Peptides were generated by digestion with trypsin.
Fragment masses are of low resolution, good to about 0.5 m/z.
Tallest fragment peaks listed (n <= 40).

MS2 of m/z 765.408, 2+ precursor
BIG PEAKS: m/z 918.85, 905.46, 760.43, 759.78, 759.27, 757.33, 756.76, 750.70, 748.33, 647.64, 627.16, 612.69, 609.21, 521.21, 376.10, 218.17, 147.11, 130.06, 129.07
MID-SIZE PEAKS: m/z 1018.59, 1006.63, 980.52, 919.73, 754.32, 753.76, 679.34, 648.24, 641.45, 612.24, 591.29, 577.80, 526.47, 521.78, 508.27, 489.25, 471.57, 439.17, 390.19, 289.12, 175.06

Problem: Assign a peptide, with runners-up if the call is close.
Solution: TAPREHSYVLSAAK - very strong

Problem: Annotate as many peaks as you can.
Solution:
- 147.11: y(1)
- 218.17: y(2)
- 289.12: y(3)
- 376.10: y(4)
- 489.25: y(5)
- 679.34: y(12)++
- 390.19: b(7)++
- 521.21: b(9)++
- 577.80: b(10)++
- 129.07: y(1)-H2O
- 757.33: precursor-NH3++

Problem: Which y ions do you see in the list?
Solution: y1, y2, y3, y4, y5 and y12.

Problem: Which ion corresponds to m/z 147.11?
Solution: You are looking at y(1) at m/z 147.11, which corresponds to the last residue (K), charge 1+.